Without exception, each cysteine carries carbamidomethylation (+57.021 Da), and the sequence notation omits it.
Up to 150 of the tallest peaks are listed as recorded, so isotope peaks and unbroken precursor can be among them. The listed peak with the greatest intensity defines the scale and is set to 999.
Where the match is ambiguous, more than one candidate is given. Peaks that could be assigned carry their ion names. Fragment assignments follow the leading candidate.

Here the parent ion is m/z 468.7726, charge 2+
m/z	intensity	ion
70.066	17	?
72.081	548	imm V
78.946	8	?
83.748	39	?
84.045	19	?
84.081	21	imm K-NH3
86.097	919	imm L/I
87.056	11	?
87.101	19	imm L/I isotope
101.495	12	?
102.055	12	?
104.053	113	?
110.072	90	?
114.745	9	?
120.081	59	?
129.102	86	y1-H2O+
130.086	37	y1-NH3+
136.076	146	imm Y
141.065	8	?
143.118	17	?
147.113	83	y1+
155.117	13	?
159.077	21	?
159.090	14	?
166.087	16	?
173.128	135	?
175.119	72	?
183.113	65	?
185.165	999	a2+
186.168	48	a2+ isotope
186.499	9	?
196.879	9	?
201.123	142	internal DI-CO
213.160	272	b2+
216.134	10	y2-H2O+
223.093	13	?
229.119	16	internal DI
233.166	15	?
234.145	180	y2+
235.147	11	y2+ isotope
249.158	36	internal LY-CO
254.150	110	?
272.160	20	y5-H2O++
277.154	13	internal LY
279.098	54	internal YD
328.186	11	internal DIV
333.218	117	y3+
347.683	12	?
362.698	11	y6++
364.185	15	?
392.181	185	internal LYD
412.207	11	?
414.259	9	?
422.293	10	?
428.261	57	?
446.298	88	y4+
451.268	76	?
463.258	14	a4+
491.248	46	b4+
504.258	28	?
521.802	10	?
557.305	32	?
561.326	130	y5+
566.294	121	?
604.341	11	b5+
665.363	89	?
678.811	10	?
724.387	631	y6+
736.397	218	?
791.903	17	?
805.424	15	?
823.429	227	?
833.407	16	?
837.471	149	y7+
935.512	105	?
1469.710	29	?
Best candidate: VLYDIVSK [confident, 99%]
Chemical formula: C44H73N9O13; Theoretical neutral mass: 935.5328 Da; Precursor mass error: -2.3 ppm; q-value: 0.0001; Source protein: Protein OBERON 3 (OBE3, Q94B71); Observed mass: 935.531 Da; Order not shown by the fragments: none

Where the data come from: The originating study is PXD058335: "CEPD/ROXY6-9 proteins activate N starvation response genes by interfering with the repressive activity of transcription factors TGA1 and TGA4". Taxonomy: Arabidopsis thaliana. The sample: strain: Col-0; material: root; treatment: biotin 150 µM, 1 h; extract: streptavidin pull-down of biotinylated proteins. Peptides were generated by digestion with trypsin. MS used: Q Exactive HF. The peak lists were processed by MaxQuant, which moves fragments of known charge to their 1+ m/z.